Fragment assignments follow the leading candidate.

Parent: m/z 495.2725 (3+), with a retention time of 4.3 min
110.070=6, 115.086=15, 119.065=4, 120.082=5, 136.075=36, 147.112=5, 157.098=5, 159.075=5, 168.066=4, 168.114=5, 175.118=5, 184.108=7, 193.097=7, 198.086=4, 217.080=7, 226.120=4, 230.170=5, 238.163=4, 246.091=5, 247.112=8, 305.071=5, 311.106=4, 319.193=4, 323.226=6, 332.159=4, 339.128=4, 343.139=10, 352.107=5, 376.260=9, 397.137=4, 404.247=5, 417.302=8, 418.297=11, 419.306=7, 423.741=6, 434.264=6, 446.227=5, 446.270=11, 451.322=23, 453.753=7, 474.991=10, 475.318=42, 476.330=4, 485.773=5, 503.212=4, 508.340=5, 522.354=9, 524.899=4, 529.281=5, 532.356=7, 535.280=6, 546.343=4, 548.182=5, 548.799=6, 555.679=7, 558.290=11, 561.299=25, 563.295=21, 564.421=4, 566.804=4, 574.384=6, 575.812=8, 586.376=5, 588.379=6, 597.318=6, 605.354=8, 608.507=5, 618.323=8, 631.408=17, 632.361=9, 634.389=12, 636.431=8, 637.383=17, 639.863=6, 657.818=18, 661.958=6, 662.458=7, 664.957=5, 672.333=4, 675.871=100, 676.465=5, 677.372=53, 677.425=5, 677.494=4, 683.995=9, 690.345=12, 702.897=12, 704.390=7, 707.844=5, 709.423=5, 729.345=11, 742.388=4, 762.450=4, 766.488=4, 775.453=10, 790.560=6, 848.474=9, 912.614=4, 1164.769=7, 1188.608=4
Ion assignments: [(175.118, "y1"), (446.270, "y4"), (561.299, "y5"), (690.345, "y6"), (475.318, "b2"), (574.384, "b3"), (631.408, "b4"), (672.333, "y6-H2O"), (136.075, "imm Y")]
Assignment: (tmtpro)-AVVGYEDGTIR (near certain)
Modifications: a TMTpro tag on the N-terminus; Elemental formula: C59[13C]7H107N15[15N]2O21; Protein's organism: Homo sapiens; Order not shown by the fragments: A1-V2, G8-I10

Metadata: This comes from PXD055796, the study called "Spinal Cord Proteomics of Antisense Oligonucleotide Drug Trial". Source species: Homo sapiens. Conditions of this sample: run type: fraction series; material: spinal cord tissue; extract: high-pH reversed-phase peptide fraction; fraction: 57. Digestion protease: trypsin. Measured on Orbitrap Astral (HCD).